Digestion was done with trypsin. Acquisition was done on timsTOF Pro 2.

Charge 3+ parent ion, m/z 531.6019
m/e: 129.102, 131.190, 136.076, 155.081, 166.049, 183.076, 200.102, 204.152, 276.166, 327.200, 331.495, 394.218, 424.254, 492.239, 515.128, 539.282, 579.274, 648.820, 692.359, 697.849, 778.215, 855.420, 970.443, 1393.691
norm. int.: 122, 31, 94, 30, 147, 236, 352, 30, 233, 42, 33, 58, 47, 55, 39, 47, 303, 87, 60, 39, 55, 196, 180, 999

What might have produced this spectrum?
* AQPPTKDYLSSETR: secure, 99%

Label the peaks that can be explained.
136.076: Y immonium | 183.076: b2-NH3 | 200.102: b2 | 276.166: y2 | 327.200: PTK internal | 424.254: PPTK internal | 492.239: y4 | 539.282: PPTKD internal | 579.274: y5 | 648.820: y11²⁺ | 692.359: y6 | 855.420: y7 | 970.443: y8 | 1393.691: y12

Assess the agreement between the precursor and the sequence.
m/z (calc) = 531.6020; error = -0.2 ppm.

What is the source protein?
Uncharacterized protein (GSPATT00016256001, A0DEG3), residues 88 to 101; number of other genes with the same peptide: 2.

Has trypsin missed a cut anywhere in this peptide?
1 in total, after K6.